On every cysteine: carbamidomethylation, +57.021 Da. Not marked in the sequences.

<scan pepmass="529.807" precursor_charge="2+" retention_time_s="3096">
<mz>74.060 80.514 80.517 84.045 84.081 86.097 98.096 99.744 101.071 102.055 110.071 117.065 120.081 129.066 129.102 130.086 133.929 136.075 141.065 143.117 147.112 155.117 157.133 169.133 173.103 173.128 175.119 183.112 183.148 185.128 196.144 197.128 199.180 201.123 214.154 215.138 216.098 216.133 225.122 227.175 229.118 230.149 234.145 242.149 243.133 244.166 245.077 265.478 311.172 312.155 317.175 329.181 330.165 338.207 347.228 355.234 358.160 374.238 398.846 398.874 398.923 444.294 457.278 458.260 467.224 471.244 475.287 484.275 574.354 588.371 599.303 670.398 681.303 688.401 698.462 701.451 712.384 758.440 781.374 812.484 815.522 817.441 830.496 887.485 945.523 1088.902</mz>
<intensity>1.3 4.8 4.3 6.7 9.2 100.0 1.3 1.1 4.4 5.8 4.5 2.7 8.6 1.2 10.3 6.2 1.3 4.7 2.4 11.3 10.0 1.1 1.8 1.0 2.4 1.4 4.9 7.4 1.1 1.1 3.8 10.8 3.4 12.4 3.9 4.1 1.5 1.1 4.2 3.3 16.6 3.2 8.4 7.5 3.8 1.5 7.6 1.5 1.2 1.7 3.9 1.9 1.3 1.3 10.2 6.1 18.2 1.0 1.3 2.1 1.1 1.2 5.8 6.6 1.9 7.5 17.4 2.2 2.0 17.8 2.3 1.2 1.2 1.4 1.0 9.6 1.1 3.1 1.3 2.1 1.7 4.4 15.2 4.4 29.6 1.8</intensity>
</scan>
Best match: IDELLQLSK, secure, 99%
Modified residues: none
Elemental formula: C47H83N11O16
Calculated mass: 1057.6019 Da
Explained intensity: 74%
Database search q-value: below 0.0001
Measured neutral mass: 1057.599 Da
Order taken from the database: none
Fragment assignments: 84.045 -> immonium E-18 | 84.081 -> immonium K-17 | 86.097 -> immonium L/I | 101.071 -> immonium Q | 102.055 -> immonium E | 129.102 -> y1-18 | 130.086 -> y1-17 | 147.112 -> y1 | 199.180 -> internal-LL-28 | 201.123 -> a2 | 214.154 -> internal-LQ-28 | 215.138 -> internal-EL-28 | 216.133 -> y2-18 | 225.122 -> internal-EL-18 | 227.175 -> internal-LL | 229.118 -> b2 | 234.145 -> y2 | 242.149 -> internal-LQ | 243.133 -> internal-EL | 245.077 -> internal-DE | 311.172 -> internal-QLS-18 | 329.181 -> internal-QLS | 330.165 -> a3 | 347.228 -> y3 | 355.234 -> internal-LLQ | 358.160 -> b3 | 457.278 -> y4-18 | 458.260 -> y4-17 | 471.244 -> b4 | 475.287 -> y4 | 484.275 -> internal-ELLQ | 588.371 -> y5 | 701.451 -> y6 | 712.384 -> b6 | 812.484 -> y7-18 | 830.496 -> y7 | 945.523 -> y8

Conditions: In terms of species, the sample is from Schistosoma mansoni. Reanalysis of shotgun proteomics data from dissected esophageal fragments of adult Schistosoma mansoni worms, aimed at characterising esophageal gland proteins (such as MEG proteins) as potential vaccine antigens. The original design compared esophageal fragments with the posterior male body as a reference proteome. Conditions of this sample: material: esophageal fragment of adult worm; time: adult, 45 days after mouse infection. Digested with trypsin. Tandem mass spectra were obtained on Q Exactive HF.